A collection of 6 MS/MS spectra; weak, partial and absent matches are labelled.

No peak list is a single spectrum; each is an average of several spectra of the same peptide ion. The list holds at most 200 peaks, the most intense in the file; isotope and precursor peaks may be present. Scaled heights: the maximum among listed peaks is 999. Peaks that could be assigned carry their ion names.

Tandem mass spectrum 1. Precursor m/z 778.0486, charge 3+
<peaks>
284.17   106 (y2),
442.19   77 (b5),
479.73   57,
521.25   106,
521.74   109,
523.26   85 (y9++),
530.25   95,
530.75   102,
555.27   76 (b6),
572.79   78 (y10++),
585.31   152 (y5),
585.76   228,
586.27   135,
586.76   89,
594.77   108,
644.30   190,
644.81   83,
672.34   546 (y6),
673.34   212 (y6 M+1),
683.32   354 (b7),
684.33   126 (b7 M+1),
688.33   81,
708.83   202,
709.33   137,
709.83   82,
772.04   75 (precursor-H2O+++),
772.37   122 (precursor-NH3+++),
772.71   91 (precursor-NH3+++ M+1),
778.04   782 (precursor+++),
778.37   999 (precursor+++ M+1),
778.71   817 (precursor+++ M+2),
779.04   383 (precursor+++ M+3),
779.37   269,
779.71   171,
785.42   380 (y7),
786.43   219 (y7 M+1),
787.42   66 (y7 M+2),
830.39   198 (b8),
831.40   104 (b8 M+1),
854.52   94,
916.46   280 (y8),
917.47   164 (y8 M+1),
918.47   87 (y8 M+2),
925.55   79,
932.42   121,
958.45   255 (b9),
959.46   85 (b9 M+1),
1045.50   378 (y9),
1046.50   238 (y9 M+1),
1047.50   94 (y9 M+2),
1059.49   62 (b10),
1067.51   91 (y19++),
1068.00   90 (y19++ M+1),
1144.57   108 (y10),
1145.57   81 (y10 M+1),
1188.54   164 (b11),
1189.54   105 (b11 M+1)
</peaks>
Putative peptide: PTGGELQFQTEVEMISMAVHK (prob. 45%); else TPGGELQFQTEVEMISMAVHK (prob. 30%); else another sequence or form (prob. 25%)
Two adjacent residues could be the other way round.

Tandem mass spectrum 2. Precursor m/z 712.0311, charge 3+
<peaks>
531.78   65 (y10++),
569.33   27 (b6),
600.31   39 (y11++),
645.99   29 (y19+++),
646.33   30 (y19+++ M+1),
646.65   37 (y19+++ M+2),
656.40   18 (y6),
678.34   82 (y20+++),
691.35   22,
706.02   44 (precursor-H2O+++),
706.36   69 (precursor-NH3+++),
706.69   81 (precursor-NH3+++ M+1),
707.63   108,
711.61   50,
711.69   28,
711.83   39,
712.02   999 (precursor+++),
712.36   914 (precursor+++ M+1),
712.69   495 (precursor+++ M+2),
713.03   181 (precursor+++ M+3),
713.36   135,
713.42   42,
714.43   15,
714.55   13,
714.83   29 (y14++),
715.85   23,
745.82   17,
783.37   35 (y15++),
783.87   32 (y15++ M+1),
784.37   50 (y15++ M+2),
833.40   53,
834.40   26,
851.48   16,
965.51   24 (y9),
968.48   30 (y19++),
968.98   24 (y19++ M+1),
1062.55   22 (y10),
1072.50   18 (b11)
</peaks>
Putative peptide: TPGTLVHGGDHPDHGPITIGR (prob. 90%)
Modified residues: none

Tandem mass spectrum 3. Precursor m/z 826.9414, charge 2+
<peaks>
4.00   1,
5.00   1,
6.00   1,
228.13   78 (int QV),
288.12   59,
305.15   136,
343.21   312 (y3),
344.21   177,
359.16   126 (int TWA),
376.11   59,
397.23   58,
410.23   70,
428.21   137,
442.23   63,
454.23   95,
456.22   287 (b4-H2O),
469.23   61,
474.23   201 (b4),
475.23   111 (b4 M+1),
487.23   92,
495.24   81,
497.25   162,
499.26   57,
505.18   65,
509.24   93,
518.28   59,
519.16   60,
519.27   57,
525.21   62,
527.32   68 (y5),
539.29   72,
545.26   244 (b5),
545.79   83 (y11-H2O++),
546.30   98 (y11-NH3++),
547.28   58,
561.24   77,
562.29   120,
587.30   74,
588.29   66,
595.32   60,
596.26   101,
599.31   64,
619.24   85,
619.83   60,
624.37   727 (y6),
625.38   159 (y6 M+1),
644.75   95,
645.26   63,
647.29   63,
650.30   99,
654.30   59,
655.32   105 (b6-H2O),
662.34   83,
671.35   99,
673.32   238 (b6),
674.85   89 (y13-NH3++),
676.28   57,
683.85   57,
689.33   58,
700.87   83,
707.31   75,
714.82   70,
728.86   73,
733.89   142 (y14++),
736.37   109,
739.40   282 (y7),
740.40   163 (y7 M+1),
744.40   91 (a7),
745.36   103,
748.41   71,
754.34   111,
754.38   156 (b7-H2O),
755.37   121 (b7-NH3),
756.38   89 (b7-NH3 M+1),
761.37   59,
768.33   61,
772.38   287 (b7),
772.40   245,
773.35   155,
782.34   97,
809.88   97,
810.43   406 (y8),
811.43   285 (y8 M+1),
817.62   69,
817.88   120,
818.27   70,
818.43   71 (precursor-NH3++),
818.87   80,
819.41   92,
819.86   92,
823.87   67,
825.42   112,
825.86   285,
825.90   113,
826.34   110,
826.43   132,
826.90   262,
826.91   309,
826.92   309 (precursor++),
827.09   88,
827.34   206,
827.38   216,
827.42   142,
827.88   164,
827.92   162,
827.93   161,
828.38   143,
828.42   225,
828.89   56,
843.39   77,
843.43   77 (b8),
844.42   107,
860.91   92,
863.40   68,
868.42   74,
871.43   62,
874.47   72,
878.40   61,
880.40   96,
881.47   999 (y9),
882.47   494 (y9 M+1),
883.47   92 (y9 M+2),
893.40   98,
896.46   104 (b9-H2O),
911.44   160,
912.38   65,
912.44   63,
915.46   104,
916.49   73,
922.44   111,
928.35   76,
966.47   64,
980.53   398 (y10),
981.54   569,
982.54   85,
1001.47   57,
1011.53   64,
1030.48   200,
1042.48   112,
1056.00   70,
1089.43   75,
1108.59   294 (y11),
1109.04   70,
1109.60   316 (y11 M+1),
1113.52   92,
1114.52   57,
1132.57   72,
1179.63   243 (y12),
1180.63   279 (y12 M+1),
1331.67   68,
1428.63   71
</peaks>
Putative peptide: SVTWAQVAADPALPAR (prob. 99%)
Modified residues: none

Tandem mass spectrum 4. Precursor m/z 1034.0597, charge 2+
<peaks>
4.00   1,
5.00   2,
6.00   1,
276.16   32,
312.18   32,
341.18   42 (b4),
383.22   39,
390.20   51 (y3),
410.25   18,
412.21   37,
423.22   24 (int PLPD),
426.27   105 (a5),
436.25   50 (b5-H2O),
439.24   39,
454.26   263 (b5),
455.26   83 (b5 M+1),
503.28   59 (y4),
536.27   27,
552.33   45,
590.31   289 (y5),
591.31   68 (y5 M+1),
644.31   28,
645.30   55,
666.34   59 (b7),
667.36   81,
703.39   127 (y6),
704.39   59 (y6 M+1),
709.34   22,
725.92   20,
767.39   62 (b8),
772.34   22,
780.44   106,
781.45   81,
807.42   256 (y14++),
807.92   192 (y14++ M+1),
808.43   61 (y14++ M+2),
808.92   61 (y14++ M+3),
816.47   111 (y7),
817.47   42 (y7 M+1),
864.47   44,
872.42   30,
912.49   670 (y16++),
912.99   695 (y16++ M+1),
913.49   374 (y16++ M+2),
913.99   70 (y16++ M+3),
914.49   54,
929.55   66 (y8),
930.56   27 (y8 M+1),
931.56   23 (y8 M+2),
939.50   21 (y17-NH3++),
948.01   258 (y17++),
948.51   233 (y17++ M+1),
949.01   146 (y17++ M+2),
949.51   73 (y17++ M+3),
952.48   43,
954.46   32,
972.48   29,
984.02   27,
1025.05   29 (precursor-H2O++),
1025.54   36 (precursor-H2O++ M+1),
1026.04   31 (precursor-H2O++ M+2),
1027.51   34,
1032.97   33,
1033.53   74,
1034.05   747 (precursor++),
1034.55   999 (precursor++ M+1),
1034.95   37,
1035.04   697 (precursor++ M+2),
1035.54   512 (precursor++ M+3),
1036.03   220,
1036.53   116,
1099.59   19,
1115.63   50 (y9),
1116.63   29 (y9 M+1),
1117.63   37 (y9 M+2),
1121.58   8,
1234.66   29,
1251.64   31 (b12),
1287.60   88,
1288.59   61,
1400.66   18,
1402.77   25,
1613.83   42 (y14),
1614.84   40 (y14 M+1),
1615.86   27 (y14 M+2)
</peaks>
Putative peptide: TAAPLPDTGQWLLLSLNEK (prob. 99%)
Modified residues: none

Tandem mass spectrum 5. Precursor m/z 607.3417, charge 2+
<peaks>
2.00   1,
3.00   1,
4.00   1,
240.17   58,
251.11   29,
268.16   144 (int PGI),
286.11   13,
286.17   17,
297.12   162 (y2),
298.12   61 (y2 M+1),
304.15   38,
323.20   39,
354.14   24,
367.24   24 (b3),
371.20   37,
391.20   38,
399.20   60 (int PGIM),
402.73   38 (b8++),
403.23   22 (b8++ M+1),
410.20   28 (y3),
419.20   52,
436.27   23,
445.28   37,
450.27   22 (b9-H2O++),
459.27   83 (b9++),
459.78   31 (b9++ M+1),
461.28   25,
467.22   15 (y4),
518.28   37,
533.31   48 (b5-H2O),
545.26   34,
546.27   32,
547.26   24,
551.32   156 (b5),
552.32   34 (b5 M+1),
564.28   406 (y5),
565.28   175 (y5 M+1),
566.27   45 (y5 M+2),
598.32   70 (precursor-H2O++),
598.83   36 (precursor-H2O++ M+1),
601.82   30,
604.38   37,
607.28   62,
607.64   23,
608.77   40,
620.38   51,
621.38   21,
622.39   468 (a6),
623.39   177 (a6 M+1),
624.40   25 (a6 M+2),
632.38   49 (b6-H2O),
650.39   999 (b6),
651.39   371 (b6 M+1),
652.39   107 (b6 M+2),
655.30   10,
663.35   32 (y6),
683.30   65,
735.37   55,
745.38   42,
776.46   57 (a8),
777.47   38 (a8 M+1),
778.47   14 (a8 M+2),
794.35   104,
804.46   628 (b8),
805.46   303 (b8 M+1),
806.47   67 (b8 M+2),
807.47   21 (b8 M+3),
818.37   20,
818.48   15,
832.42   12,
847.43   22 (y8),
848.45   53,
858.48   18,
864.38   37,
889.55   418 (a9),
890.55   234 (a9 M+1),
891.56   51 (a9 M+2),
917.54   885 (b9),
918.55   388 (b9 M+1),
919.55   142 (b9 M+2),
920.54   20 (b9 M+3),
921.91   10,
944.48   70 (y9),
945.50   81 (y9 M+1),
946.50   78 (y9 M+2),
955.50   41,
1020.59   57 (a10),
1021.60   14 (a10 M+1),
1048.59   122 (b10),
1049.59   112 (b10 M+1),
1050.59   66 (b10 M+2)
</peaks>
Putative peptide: RIPPSVPGIMF (prob. 99%)
Modified residues: none

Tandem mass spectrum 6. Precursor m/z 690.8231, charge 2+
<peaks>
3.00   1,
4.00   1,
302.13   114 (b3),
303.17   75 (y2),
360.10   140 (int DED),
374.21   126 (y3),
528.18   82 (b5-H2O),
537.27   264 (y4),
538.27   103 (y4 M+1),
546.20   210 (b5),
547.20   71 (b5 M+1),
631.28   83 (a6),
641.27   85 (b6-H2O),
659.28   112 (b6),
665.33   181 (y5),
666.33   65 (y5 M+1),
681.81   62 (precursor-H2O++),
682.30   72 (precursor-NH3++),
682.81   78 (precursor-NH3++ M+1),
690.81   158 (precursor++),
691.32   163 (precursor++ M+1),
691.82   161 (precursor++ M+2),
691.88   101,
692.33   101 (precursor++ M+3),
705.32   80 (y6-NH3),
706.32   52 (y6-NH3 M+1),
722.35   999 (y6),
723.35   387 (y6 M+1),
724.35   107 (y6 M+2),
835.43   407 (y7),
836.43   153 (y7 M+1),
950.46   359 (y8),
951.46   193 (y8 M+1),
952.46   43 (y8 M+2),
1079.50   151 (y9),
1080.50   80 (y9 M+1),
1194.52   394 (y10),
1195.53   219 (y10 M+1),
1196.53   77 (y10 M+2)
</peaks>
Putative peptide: SVDEDLGQYAQR (prob. 99%)
Modified residues: none

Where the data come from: The sample analysed here came from Zea mays. How were the ions fragmented? By CID.